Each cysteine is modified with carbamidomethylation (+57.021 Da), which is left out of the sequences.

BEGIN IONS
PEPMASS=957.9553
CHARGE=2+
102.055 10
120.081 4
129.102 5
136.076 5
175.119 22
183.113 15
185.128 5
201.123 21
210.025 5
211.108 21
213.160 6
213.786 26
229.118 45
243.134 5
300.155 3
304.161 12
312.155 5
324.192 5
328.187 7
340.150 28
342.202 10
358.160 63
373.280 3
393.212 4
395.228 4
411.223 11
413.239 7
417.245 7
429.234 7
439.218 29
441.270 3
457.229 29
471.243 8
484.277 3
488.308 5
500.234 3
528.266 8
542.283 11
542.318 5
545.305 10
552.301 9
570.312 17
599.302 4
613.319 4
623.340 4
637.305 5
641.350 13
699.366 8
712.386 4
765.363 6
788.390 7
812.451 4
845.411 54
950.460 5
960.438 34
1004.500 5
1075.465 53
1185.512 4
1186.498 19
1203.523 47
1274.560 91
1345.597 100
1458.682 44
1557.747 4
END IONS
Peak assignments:
175.12,y1
304.16,y2
417.25,y3
545.31,y4
788.39,y7
845.41,y8
960.44,y9
1075.47,y10
1203.52,y11
1274.56,y12
1345.60,y13
1458.68,y14
1557.75,y15
229.12,b2
358.16,b3
457.23,b4
570.31,b5
641.35,b6
712.39,b7
1185.51,y11-H2O
1186.50,y11-NH3
211.11,b2-H2O
340.15,b3-H2O
439.22,b4-H2O
552.30,b5-H2O
623.34,b6-H2O
102.06,a1
201.12,a2
429.23,a4
542.32,a5
185.13,int(LA)
213.16,int(VL)
243.13,int(LE)
324.19,int(EVL-H2O)
328.19,int(VEV)
342.20,int(EVL)
413.24,int(EVLA)
441.27,int(VEVL)
500.23,int(EQLE)
Top hit: EVEVLAAQDDGGGEQLER
Confidence: 0.99
Modifications: none; Molecular formula: C78H127N23O33; Share of listed intensity explained: 84%; Neutral mass: 1913.896 Da; Order not shown by the fragments: E1-V2, G12-E14

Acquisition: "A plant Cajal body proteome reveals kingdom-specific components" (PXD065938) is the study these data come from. Organism of origin: Nicotiana benthamiana. Proteolysis: trypsin. Note that fragments of known charge are reported as if singly charged.